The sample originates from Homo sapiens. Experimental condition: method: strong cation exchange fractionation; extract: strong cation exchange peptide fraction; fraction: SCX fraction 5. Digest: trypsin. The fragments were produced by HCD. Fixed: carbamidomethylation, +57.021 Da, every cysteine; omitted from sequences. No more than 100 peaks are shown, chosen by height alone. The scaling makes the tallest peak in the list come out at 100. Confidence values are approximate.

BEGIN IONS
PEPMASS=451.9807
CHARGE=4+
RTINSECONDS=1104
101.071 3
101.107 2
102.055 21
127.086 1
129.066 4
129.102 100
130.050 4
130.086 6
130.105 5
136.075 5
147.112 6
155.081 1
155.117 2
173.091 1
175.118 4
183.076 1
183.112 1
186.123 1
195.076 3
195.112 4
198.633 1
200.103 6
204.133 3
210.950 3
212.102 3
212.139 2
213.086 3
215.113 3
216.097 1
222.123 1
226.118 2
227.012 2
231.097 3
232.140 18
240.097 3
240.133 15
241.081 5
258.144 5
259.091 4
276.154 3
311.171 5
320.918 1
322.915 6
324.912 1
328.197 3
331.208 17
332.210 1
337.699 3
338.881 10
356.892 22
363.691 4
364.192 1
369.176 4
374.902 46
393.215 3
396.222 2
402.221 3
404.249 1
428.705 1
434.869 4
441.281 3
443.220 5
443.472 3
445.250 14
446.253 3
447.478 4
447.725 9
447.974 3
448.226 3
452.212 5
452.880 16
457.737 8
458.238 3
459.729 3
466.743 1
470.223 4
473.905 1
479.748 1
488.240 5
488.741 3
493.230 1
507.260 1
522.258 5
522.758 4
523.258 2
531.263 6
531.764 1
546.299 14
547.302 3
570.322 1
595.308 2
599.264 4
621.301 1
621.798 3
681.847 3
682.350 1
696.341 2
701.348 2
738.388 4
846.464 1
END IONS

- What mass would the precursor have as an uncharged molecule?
  1803.894 Da; that is (m/z − 1.00728) times 4.

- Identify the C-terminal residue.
  R, arginine.

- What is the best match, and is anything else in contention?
  QEKTEKEEEKTNVGR
Match probability: 0.99

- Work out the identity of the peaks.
  102.055 immonium E; 232.140 y2; 331.208 y3; 546.299 y5; 445.250 y4; 447.725 p-17(4+); 457.737 y8-18(2+); 531.263 y9(2+); 241.081 b2-17; 522.258 y9-18(2+); 175.118 y1; 599.264 b5-17; 470.223 b4-17; 447.478 p-18(4+); 363.691 b6-18(2+); 369.176 b3-17; 522.758 y9-18(2+) isotope; 447.974 p-17(4+) isotope; 448.226 p-17(4+) 2nd isotope; 215.113 y2-17; 402.221 y7(2+); 458.238 y8-18(2+) isotope; 240.097 b2-18; 337.699 y6(2+); 621.798 b10-17(2+); 101.071 a1; 393.215 y7-18(2+); 446.253 y4 isotope; 547.302 y5 isotope; 523.258 y9-18(2+) 2nd isotope; 101.107 immonium K; 595.308 y10(2+); 701.348 y12-18(2+); 473.905 y12(3+); 621.301 b10-18(2+); 466.743 y8(2+); 428.705 b7-17(2+); 364.192 b6-18(2+) isotope; 332.210 y3 isotope; 531.764 y9(2+) isotope; 493.230 b8-17(2+)

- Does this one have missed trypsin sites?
  3; cleavage was missed after K3, K6 and K10.

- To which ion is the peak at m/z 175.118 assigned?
  m/z 175.118 represents y1, namely the last residue (R), charge 1+.

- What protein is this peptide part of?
  Remodeling and spacing factor 1 (RSF1, Q96T23), residues 759 to 773.